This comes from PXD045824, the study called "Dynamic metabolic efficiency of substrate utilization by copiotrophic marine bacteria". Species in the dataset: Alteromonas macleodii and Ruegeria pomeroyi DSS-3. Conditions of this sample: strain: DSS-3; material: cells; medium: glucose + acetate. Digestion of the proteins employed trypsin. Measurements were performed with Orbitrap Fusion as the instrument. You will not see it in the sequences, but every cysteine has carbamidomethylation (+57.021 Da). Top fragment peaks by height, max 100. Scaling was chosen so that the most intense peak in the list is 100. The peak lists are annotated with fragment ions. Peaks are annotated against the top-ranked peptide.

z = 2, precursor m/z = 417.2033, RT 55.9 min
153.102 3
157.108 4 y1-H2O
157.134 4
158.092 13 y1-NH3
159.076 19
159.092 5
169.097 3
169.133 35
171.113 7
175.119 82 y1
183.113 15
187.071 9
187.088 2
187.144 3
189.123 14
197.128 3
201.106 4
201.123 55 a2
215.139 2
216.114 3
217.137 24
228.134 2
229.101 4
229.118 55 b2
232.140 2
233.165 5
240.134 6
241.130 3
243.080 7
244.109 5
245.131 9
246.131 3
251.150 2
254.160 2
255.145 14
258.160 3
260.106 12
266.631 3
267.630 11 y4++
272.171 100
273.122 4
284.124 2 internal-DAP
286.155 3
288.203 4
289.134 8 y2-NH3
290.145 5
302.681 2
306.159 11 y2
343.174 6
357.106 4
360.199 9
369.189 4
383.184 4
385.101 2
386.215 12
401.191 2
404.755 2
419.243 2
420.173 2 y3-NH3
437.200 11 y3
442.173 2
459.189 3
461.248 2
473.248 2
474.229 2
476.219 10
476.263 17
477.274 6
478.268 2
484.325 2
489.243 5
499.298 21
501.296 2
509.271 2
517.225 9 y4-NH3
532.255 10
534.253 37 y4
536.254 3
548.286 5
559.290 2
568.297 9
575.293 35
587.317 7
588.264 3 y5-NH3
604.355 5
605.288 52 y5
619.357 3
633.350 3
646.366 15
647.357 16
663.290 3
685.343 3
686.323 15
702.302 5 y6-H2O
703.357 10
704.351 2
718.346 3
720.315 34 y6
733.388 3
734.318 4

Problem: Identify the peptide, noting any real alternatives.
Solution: IDAPMMR
Probability correct: 99%
Runners-up: none found

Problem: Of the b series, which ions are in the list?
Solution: b2.

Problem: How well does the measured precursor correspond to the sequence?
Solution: Calculated m/z: 417.2040; error: -1.8 ppm.